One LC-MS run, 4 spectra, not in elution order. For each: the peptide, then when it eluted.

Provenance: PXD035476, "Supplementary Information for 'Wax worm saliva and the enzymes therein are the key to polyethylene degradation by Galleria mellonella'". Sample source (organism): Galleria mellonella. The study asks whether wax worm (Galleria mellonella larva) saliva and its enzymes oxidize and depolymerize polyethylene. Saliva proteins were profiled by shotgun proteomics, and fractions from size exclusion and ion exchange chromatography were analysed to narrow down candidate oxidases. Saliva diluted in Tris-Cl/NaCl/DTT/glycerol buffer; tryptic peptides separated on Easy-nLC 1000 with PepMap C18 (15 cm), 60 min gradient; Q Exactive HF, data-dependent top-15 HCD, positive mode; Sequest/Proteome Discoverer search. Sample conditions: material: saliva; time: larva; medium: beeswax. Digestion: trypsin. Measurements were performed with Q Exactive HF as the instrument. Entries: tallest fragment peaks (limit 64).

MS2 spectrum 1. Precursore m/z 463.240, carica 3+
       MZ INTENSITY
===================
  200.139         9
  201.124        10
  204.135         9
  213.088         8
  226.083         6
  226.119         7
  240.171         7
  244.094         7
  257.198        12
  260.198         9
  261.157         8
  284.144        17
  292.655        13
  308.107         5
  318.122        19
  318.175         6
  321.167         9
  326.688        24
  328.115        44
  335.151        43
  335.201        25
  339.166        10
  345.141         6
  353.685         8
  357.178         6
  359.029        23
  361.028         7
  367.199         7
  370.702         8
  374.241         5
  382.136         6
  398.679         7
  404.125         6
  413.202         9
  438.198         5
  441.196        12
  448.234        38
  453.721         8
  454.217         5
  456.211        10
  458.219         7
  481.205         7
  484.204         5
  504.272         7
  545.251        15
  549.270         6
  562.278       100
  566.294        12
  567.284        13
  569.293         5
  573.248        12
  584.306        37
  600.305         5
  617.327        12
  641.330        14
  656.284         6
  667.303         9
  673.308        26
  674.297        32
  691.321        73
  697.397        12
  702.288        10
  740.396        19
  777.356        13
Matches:
- KKPDDIENLC(cam)R (confidence 0.99)
Peak identities: {"int(PD)": 213.088, "int(EN-H2O)": 226.083, "b2-NH3": 240.171, "int(EN)": 244.094, "b2": 257.198, "b5-NH3 2+": 284.144, "b5 2+": 292.655, "y2-NH3": 318.122, "int(PDD)": 328.115, "y2": 335.151, "int(IEN-H2O)": 339.166, "int(IEN)": 357.178, "int(PDDI)": 441.196, "y3": 448.234, "int(KPDD)": 456.211, "y4-NH3": 545.251, "y4": 562.278, "b5-H2O": 566.294, "b5-NH3": 567.284, "b5": 584.306, "y5-H2O": 673.308, "y5-NH3": 674.297, "y5": 691.321, "b6": 697.397}
Recorded at 8.5 min

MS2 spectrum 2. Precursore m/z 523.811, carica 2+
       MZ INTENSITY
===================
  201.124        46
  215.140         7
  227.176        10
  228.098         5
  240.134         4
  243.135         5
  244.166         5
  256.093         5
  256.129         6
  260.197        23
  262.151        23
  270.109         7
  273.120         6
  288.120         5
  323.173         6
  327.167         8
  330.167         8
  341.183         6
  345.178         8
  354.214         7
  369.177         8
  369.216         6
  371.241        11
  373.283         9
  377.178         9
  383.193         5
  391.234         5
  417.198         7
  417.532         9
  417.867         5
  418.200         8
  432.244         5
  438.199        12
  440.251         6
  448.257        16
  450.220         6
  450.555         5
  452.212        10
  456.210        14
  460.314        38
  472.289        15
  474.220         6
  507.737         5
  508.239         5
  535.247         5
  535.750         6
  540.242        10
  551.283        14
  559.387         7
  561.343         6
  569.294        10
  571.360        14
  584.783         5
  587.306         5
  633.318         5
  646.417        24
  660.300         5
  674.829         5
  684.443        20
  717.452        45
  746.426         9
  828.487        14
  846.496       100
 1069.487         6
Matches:
- SIEASVSILK (confidence 0.99)
Peak identities: {"b2": 201.124, "int(IE-CO)": 215.140, "int(IL)": 227.176, "int(IE)": 243.135, "y2": 260.197, "int(EAS-H2O)": 270.109, "int(EAS)": 288.120, "b3": 330.167, "int(ASVS)": 345.178, "y3": 373.283, "b4-H2O": 383.193, "y4": 460.314, "y5": 559.387, "b6-H2O": 569.294, "b6": 587.306, "y6": 646.417, "y7": 717.452, "y8-H2O": 828.487, "y8": 846.496}
Recorded at 32.5 min

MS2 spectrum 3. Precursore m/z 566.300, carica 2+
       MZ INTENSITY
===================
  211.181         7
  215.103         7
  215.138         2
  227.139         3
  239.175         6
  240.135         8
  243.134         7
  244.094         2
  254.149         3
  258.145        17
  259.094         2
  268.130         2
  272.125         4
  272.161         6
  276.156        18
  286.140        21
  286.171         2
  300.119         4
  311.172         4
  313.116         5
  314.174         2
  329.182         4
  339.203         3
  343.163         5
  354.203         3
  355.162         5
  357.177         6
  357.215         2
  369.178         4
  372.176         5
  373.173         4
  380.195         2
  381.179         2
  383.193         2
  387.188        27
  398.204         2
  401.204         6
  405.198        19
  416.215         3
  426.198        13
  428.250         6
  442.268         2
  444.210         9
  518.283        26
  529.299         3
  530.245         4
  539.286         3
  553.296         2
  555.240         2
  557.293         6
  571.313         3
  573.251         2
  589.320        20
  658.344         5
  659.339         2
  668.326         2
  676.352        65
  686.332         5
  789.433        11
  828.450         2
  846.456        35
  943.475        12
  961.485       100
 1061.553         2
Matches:
- AVDGLSALEEK (confidence 0.99)
Peak identities: {"int(VD)": 215.103, "int(LE-CO)": 215.138, "int(LE)": 243.134, "int(LSA-H2O)": 254.149, "a3": 258.145, "int(EE)": 259.094, "b3-H2O": 268.130, "int(VDG)": 272.125, "int(LSA)": 272.161, "y2": 276.156, "b3": 286.140, "int(ALE)": 314.174, "int(GLSA)": 329.182, "b4": 343.163, "int(LEE)": 372.176, "int(DGLS)": 373.173, "y3-H2O": 387.188, "int(SALE)": 401.204, "y3": 405.198, "y4": 518.283, "prec-H2O 2+": 557.293, "y5-H2O": 571.313, "y5": 589.320, "y6-H2O": 658.344, "y6": 676.352, "y7": 789.433, "y8-H2O": 828.450, "y8": 846.456, "y9-H2O": 943.475, "y9": 961.485}
Recorded at 28.1 min

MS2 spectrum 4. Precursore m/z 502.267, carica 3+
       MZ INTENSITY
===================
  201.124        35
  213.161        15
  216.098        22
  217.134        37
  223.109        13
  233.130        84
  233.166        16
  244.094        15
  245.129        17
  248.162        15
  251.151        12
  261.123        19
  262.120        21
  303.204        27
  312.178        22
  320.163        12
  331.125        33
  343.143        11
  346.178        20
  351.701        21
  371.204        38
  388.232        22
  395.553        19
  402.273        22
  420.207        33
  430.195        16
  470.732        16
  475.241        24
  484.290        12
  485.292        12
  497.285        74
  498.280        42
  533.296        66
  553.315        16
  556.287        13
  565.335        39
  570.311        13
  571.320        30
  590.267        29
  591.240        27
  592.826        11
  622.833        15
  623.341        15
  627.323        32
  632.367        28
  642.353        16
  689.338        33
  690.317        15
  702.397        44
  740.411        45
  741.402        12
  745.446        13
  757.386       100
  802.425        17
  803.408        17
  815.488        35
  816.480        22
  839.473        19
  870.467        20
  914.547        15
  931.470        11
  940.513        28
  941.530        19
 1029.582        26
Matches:
- PYSQDVLHYVGVK (confidence 0.99)
Peak identities: {"a2": 233.130, "b2": 261.123, "y3": 303.204, "a3": 320.163, "int(SQD)": 331.125, "y6 2+": 351.701, "y4": 402.273, "int(SQDV)": 430.195, "b8 2+": 470.732, "y5": 565.335, "y10-H2O 2+": 570.311, "b5": 591.240, "y11 2+": 622.833, "b6": 690.317, "y6": 702.397, "b7": 803.408, "y7": 815.488, "y8": 914.547, "y9": 1029.582}
Recorded at 36.9 min